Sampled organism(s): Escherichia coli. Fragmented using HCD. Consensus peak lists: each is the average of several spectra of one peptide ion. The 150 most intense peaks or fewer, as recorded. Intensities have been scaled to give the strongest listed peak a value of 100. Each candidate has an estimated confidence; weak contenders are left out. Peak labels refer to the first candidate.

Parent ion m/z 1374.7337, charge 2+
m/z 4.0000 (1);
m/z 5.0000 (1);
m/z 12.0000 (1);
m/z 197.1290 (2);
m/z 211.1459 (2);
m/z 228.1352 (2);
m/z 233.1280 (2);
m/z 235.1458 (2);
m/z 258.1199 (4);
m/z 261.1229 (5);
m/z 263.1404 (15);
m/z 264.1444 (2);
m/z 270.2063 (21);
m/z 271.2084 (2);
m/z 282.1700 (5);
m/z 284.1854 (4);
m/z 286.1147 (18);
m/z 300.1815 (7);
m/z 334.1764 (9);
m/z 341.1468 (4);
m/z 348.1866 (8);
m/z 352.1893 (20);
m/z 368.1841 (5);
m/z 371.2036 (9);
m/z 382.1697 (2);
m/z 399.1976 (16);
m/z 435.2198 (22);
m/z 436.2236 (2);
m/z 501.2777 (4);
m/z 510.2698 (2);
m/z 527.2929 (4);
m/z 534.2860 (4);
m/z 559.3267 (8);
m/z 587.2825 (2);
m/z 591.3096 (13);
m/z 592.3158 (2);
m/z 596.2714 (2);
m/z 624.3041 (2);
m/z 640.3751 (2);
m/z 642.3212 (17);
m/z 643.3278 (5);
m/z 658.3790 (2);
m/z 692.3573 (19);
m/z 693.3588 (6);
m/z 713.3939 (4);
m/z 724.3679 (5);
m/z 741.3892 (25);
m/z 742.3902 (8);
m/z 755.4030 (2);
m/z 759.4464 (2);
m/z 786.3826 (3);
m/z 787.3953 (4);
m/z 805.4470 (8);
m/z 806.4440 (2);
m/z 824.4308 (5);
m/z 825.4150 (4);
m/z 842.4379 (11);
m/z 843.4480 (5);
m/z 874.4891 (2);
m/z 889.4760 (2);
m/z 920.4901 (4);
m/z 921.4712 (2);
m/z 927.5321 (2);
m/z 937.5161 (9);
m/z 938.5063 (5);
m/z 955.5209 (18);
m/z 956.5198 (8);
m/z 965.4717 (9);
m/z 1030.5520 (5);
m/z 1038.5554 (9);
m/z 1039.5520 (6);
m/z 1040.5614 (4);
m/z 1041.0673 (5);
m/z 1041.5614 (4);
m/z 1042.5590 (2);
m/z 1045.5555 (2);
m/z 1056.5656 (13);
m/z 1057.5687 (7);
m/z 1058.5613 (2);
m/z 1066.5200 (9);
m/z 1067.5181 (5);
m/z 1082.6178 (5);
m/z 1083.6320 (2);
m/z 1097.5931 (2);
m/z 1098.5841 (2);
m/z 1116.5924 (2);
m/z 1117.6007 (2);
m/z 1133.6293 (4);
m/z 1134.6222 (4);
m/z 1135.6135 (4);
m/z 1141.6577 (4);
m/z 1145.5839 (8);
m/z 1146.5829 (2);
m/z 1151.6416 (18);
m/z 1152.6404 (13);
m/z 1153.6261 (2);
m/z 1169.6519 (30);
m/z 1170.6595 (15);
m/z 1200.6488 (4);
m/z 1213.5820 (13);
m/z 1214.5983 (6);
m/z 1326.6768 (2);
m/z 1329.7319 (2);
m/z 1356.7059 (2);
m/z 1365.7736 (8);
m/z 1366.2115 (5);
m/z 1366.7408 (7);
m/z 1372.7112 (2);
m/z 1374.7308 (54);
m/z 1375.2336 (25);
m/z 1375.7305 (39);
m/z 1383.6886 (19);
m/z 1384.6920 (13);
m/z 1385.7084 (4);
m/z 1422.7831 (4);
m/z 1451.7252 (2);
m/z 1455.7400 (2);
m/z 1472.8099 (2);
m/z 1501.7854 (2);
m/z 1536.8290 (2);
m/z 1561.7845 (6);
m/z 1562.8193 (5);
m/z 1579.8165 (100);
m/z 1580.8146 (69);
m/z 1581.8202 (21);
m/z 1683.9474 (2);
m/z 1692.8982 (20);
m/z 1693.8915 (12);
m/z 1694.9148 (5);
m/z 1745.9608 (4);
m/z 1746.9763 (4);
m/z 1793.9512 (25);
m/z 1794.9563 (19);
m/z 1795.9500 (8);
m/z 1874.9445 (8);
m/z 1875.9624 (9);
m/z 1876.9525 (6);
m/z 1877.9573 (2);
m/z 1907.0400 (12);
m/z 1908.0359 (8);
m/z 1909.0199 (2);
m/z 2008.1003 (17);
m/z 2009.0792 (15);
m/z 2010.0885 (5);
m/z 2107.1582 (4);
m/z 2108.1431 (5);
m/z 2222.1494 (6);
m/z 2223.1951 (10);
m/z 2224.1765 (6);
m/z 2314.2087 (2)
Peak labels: 348.1866: y4; 435.2198: y5 +S; 534.2860: y6 +V; 591.3096: y7 +G; 692.3573: y8 +T; 805.4470: y9 +I; 965.4717: y10 +C[Carbamidomethyl]; 1066.5200: y11 +T; 1213.5820: y12 +F; 1326.6768: y13 +L; 1383.6886: y14 +G; 1579.8165: y16 +PV; 1692.8982: y17 +L; 1793.9512: y18 +T; 1907.0400: y19 +L; 2107.1582: y21 +VT; 286.1147: b3 +GNN; 399.1976: b4 +L; 527.2929: b5 +K; 642.3212: b6 +D; 741.3892: b7 +V; 842.4379: b8 +T; 955.5209: b9 +L; 1056.5656: b10 +T; 1169.6519: b11 +L; 1365.7736: b13 +PV; 1422.7831: b14 +G; 1045.5555: y21-NH3^2+; 382.1697: b4-NH3; 510.2698: b5-NH3; 624.3041: b6-H2O; 724.3679: b7-NH3; 824.4308: b8-H2O; 825.4150: b8-NH3; 937.5161: b9-H2O; 1038.5554: b10-H2O; 1151.6416: b11-H2O; 759.4464: b15-H2O^2+; 258.1199: a3; 371.2036: a4; 713.3939: a7; 927.5321: a9; 1141.6577: a11; 1366.2115: parent-NH3^2+; 1374.7308: parent^2+; 197.1290: internal-PV; 211.1459: internal-LP; 228.1352: internal-NL; 436.2236: y5 13C; 592.3158: y7 13C; 643.3278: b6 13C; 693.3588: y8 13C; 742.3902: b7 13C; 806.4440: y9 13C; 843.4480: b8 13C; 938.5063: b9-H2O 13C; 956.5198: b9 13C; 1039.5520: b10-H2O 13C; 1040.5614: b10-H2O 13C2; 1041.5614: b10-H2O 13C3; 1057.5687: b10 13C; 1058.5613: b10 13C2; 1067.5181: y11 13C; 1152.6404: b11-H2O 13C; 1153.6261: b11-H2O 13C2; 1170.6595: b11 13C; 1214.5983: y12 13C; 1375.2336: parent^2+ 13C; 1375.7305: parent^2+ 13C2; 1384.6920: y14 13C; 1385.7084: y14 13C2; 1580.8146: y16 13C; 1581.8202: y16 13C2; 1693.8915: y17 13C; 1694.9148: y17 13C2; 1794.9563: y18 13C; 1795.9500: y18 13C2; 1908.0359: y19 13C; 1909.0199: y19 13C2; 2108.1431: y21 13C
Putative peptide: GNNLKDVTLTLPVGLFTC[Carbamidomethyl]ITGVSGSGK
Conf.: 99%
Close rivals: nothing close
Modifications: carbamidomethylation on C18 | Molecular formula: C120H202N32O39S | Monoisotopic mass: 2747.4528 Da | Intensity explained: 74% | Cleavages seen: 20 of 26 | From protein: UvrABC system protein A (uvrA, P0A698) | Species: Escherichia coli